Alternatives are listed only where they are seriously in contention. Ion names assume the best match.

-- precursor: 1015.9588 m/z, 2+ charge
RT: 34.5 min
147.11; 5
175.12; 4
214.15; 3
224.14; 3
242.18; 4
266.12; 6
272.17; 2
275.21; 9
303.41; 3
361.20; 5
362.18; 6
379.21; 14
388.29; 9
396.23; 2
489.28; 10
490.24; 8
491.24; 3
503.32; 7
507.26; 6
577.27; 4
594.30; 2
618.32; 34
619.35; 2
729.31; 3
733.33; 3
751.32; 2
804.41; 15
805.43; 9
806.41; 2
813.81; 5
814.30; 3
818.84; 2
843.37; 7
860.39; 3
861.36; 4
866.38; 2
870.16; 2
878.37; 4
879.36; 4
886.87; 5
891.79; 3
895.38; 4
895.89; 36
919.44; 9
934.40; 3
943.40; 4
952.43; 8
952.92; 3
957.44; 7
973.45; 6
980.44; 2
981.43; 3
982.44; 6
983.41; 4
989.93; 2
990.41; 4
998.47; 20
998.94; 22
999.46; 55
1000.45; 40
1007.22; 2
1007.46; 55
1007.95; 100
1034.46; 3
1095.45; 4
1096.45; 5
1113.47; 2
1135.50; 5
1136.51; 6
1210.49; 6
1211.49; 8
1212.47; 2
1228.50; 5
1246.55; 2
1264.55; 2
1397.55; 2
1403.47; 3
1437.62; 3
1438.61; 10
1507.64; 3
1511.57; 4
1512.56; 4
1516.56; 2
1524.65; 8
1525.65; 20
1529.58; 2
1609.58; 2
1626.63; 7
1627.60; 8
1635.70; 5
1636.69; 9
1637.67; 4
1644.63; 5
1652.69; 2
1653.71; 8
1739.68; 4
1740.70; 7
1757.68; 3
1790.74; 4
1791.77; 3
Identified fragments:
  147.11 y1
  214.15 a2
  224.14 b2-18
  275.21 y2
  361.20 b3-18
  362.18 b3-17
  379.21 b3
  388.29 y3
  490.24 b4-17
  503.32 y4
  507.26 b4
  577.27 b5-17
  594.30 b5
  751.32 b6-17
  804.41 y7
  813.81 b14-17^2
  879.36 b7-17
  886.87 y15-17^2
  895.38 y15^2
  919.44 y8
  934.40 b16-17^2
  980.44 b8-17
  1007.46 p-17^2
  1007.95 p-17^2+i
  1034.46 y9
  1095.45 b9-17
  1096.45 b9-17+i
  1135.50 y10
  1210.49 b10-17
  1211.49 b10-17+i
  1246.55 y11-17
  1437.62 y12
  1507.64 y13-17
  1511.57 b13-17
  1512.56 b13-17+i
  1524.65 y13
  1635.70 y14-17
  1636.69 y14-17+i
  1652.69 y14
  1739.68 b15-17
  1740.70 b15-17+i
Rank 1: QLHQSC[+71.0371]QTDDGEDDLKK - 75%

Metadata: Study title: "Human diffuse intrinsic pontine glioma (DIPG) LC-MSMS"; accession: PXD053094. Origin (species): Homo sapiens. Sample conditions: material: anti-Flag immunoprecipitate from whole-cell lysate; extract: Flag affinity pull-down, SDS-PAGE gel bands. Digested with trypsin. Spectra were recorded on Q Exactive HF using HCD fragmentation.